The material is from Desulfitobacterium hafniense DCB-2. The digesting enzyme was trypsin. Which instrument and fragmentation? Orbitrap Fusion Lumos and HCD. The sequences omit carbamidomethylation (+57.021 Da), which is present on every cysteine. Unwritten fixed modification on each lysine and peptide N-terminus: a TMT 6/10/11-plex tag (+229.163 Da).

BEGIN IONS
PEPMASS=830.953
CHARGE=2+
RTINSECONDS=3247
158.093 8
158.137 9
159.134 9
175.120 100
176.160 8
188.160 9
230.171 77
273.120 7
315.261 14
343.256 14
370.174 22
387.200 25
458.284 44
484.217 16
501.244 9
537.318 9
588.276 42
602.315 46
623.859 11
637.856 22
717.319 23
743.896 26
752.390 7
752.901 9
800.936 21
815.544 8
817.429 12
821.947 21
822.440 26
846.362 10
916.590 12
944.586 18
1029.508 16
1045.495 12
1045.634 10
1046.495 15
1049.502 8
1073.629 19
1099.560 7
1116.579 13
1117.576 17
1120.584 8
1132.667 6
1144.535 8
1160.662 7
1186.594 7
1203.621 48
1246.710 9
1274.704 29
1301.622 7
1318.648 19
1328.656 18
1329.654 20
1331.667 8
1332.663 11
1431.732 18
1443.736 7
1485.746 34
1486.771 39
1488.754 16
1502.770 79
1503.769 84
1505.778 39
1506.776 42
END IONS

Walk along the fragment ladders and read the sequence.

A precursor at m/z 830.953 with charge 2+ means a neutral mass of 1659.891 Da.

y ladder, starting at 19.018 for water plus a proton, read from the C-terminus:
y1 175.120: +156.102 = R
y3 387.200: +212.080 = a gap (could be D + P, in either order)
y4 501.244: +114.044 = N
y5 588.276: +87.032 = S
y6 717.319: +129.043 = E
y7 846.362: +129.043 = E
y8 1203.621: +357.259 = K(+229.16)
y9 1318.648: +115.027 = D
Remainder from the last y ion to MH+: 342.25 = L/I with the terminal +229.16

Stepping through the b ions from the N-terminus, beginning from a proton (1.007):
b1 343.256: +342.249 = L/I with the terminal +229.16
b2 458.284: +115.028 = D
b3 815.544: +357.260 = K(+229.16)
b4 944.586: +129.042 = E
b5 1073.629: +129.043 = E
b6 1160.662: +87.033 = S
b7 1274.704: +114.042 = N
Last b -> MH+ - H2O (whole peptide): 368.18 = a stretch of undetermined residues

Together the steps give LDKEESN{212.080}R, with each open stretch written as its mass. L stands for leucine or isoleucine, which have the same mass.

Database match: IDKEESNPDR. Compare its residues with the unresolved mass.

Gap 212.080 -> PD (212.080)
The whole peptide comes to 1659.883 Da, against 1659.891 measured.

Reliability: 99%
Fragment matches: [(175.120, "y1+"), (230.171, "whole tag"), (1203.621, "y8+"), (602.315, "y8++"), (458.284, "b2+"), (588.276, "y5+"), (1274.704, "b7+"), (822.440, "precursor-NH3++"), (743.896, "b9++"), (387.200, "y3+"), (717.319, "y6+"), (637.856, "b7++"), (370.174, "y3-NH3+"), (821.947, "precursor-H2O++"), (1073.629, "b5+"), (1318.648, "y9+"), (944.586, "b4+"), (484.217, "y4-NH3+"), (315.261, "a1+"), (343.256, "b1+"), (916.590, "a4+"), (1045.634, "a5+"), (846.362, "y7+"), (1246.710, "a7+"), (537.318, "b5++"), (501.244, "y4+"), (158.093, "y1-NH3+"), (815.544, "b3+"), (1186.594, "y8-NH3+"), (1160.662, "b6+"), (1301.622, "y9-NH3+"), (273.120, "y2-NH3+"), (1132.667, "a6+")]